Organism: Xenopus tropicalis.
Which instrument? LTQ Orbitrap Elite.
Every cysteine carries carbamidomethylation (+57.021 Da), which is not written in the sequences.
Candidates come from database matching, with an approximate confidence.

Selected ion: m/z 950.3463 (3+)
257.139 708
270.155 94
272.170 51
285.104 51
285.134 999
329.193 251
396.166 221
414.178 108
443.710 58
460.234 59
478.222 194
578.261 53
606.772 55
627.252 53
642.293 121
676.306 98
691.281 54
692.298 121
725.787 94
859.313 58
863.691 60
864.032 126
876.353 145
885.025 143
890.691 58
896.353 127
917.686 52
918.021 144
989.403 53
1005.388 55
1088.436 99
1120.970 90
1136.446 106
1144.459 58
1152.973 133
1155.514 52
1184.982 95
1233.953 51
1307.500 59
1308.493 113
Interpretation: HFESTGRAS(ph)AEGASM(ox)MEDS(ph)SEM(ox)GPR
Match confidence: toss-up
Close rivals: HFESTGRAS(ph)AEGASMM(ox)EDS(ph)SEM(ox)GPR, long shot; HFES(ph)TGRASAEGASM(ox)MEDS(ph)SEM(ox)GPR, long shot
Positional isomers that this scan does not fully resolve.
Matched peaks (best match):
257.139 708 a2
270.155 94 none
272.170 51 y2
285.104 51 none
285.134 999 b2
329.193 251 y3
396.166 221 b3-H2O
414.178 108 b3
443.710 58 b8++
460.234 59 none
478.222 194 b9-H3PO4++
578.261 53 b11-H3PO4++
606.772 55 b12-H3PO4++
627.252 53 b11++
642.293 121 b13-H3PO4++
676.306 98 none
691.281 54 b13++
692.298 121 y6
725.787 94 b14-H2O++
859.313 58 y7
863.691 60 none
864.032 126 none
876.353 145 y8-H3PO4
885.025 143 none
890.691 58 none
896.353 127 none
917.686 52 parent-H3PO4+++
918.021 144 parent-H3PO4+++ isotope
989.403 53 none
1005.388 55 y9-H3PO4
1088.436 99 none
1120.970 90 none
1136.446 106 y10-H3PO4
1144.459 58 none
1152.973 133 none
1155.514 52 b11-H3PO4
1184.982 95 none
1233.953 51 y23-H3PO4++
1307.500 59 y24-H3PO4++
1308.493 113 none